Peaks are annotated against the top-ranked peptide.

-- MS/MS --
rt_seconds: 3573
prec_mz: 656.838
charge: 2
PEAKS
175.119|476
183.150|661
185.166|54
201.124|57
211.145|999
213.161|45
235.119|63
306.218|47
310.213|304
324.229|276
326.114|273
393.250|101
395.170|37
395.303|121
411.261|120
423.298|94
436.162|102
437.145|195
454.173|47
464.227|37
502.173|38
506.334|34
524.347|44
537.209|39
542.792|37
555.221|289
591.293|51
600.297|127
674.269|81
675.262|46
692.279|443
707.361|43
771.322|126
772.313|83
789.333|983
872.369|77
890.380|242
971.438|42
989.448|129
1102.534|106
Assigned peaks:
  175.119 y1 +R
  326.114 y2 +C(+47.98)
  454.173 y3 +Q
  555.221 y4 +T
  692.279 y5 +H
  789.333 y6 +P
  395.170 y6²⁺
  890.380 y7 +T
  989.448 y8 +V
  1102.534 y9 +L
  600.297 y10²⁺ +P
  211.145 b2 +LP
  324.229 b3 +L
  423.298 b4 +V
  524.347 b5 +T
  436.162 y3-H2O
  437.145 y3-NH3
  537.209 y4-H2O
  674.269 y5-H2O
  771.322 y6-H2O
  772.313 y6-NH3
  872.369 y7-H2O
  971.438 y8-H2O
  591.293 y10-H2O²⁺
  306.218 b3-H2O
  506.334 b5-H2O
  183.150 a2
  395.303 a4
  185.166 LV-CO internal
  201.124 VT internal
  213.161 LV internal
  235.119 PH internal
  310.213 PLV internal
  411.261 PLVT internal
  464.227 PHTQ internal
Peptide matches: {"LPLVTPHTQC(+47.98)R": "90%"}
Monoisotopic mass: 1311.6605 Da | Matched intensity: 96% | Species: Homo sapiens | Residues the ladder does not order: none

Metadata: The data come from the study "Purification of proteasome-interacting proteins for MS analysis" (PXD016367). Organism: Homo sapiens. The sample: strain: HCT116; material: cells; genotype: PSMD6-EGFP-3xFLAG knock-in (homozygous); treatment: formaldehyde cross-linking 0.2%; extract: anti-FLAG pull-down, FLAG peptide elution. The protease used was trypsin. Fragmentation: HCD; instrument: Q Exactive.